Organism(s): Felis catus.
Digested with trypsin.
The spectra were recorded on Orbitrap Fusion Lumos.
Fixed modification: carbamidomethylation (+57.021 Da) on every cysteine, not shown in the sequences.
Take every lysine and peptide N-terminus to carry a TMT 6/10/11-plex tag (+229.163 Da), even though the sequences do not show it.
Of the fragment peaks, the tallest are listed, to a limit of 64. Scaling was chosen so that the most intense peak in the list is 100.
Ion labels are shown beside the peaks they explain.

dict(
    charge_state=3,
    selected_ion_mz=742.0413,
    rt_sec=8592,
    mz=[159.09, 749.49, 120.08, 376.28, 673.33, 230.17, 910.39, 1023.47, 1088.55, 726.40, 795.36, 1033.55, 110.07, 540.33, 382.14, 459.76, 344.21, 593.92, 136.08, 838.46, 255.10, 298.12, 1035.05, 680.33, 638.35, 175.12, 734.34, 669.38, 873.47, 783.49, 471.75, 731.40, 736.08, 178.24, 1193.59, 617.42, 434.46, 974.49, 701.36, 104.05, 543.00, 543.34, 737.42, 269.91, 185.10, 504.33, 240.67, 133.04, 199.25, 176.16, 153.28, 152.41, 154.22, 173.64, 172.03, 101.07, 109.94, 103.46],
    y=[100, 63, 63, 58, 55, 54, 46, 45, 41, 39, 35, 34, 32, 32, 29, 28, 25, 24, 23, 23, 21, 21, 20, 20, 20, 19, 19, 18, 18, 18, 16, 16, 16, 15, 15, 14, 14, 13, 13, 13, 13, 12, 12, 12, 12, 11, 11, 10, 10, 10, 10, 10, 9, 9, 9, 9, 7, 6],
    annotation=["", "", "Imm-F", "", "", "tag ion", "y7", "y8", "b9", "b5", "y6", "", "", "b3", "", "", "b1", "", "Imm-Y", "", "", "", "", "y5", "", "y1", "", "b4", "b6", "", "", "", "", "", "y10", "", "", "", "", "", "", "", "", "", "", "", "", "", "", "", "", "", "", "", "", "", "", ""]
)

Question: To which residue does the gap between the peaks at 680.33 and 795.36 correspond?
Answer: The observed gap, 115.03, agrees with the residue mass of aspartate (D), 115.03.

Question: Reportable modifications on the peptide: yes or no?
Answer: No, none to report.

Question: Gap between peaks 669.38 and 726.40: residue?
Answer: A residue mass of 57.02, that of glycine (G), matches the observed gap of 57.02.

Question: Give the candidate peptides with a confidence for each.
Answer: NPVEGFSAGLIDDNDLYR [confident, 99%]

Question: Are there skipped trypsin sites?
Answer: No.

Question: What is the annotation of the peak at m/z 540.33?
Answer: m/z 540.33 represents b3, namely the first 3 residues (NPV), charge 1+.